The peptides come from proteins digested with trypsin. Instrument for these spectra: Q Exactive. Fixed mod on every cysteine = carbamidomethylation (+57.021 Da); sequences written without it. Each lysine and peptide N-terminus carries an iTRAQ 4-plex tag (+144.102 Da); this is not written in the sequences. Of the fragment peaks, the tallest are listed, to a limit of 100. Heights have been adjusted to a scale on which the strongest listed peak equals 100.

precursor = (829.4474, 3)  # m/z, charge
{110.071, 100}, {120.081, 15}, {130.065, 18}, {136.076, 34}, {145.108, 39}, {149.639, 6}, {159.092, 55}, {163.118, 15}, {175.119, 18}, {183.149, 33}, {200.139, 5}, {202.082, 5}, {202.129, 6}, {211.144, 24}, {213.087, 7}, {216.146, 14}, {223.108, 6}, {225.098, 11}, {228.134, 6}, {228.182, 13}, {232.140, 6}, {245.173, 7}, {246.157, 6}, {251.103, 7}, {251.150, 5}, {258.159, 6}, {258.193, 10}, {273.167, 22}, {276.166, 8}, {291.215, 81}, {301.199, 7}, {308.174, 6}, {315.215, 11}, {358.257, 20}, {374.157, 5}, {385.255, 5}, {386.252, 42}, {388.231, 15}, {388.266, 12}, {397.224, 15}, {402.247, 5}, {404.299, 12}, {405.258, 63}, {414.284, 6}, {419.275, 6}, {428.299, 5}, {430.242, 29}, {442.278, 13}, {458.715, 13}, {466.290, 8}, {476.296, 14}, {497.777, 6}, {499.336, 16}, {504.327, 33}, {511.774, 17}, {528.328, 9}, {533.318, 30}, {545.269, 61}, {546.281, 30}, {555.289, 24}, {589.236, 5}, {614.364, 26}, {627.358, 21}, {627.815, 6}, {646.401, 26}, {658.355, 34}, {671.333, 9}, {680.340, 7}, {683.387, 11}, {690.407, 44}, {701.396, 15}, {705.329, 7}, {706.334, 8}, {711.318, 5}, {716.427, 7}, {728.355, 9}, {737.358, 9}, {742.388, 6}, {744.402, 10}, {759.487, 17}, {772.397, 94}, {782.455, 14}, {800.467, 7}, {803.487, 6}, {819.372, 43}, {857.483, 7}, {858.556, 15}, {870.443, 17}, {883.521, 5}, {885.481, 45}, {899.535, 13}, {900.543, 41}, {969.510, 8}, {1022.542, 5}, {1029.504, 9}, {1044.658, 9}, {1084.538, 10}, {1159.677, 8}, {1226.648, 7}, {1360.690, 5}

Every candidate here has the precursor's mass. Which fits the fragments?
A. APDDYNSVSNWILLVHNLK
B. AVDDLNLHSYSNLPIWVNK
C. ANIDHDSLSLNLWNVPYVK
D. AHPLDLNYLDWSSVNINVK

B: AVDDLNLHSYSNLPIWVNK. Matched b and y ion counts: 3 for A, 19 for B, 3 for C and 3 for D.

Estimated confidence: very strong
Labelled peaks:
110.071 H immonium
136.076 Y immonium
145.108 intact tag
159.092 W immonium
183.149 int(LP-CO)
200.139 int(LN-CO)
202.082 int(SN)
211.144 int(LP)
216.146 b_1
223.108 int(SY-CO)
225.098 int(HS)
228.134 int(LN)
251.103 int(SY)
251.150 int(LH)
291.215 y_1
315.215 b_2
388.231 y_2-NH3
397.224 int(PIW)
402.247 y_5^2+
405.258 y_2
430.242 b_3
504.327 y_3
511.774 b_8^2+
545.269 b_4
546.281 b_9-H2O^2+
555.289 b_9^2+
627.815 b_10-H2O^2+
658.355 b_5
671.333 b_11-H2O^2+
680.340 b_11^2+
690.407 y_4
728.355 b_12-H2O^2+
737.358 b_12^2+
744.402 a_6
772.397 b_6
803.487 y_5
857.483 a_7
883.521 y_6-NH3
885.481 b_7
900.543 y_6
1022.542 b_8